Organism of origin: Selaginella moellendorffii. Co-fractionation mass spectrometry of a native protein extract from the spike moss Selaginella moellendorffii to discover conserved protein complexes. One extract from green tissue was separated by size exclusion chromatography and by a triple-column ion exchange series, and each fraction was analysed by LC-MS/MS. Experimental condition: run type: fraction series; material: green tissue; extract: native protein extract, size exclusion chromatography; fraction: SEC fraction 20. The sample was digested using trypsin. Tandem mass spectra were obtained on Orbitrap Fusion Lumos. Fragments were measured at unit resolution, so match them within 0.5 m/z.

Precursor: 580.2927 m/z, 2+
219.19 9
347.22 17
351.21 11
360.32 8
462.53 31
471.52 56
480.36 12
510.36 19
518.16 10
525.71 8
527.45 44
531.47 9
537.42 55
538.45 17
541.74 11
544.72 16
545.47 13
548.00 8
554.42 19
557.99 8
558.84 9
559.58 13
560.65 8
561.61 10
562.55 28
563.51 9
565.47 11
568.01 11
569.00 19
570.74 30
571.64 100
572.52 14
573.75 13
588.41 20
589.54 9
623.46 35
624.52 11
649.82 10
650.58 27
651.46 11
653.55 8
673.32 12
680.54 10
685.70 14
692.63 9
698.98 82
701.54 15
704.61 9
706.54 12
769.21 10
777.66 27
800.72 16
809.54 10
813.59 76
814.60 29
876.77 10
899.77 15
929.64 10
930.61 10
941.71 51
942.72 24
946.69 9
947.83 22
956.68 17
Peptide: AFQYIGEFGK (confidence 99%)
Calculated monoisotopic mass: 1158.5710 Da | Precursor error: -0.1 ppm | Share of listed intensity explained: 46% | Bonds covered: 7 of 9 | Observed mass: 1158.571 Da
Labelled peaks: b2 at 219.19; b3 at 347.22; y3 at 351.21; y8^2 at 471.52; y4 at 480.36; b4 at 510.36; y5 at 537.42; y5 13C at 538.45; p-H2O^2 at 571.64; b5 at 623.46; b5 13C at 624.52; y6 at 650.58; y6 13C at 651.46; b6 at 680.54; b7 at 809.54; y7 at 813.59; y7 13C at 814.60; y8 at 941.71; y8 13C at 942.72; b8 at 956.68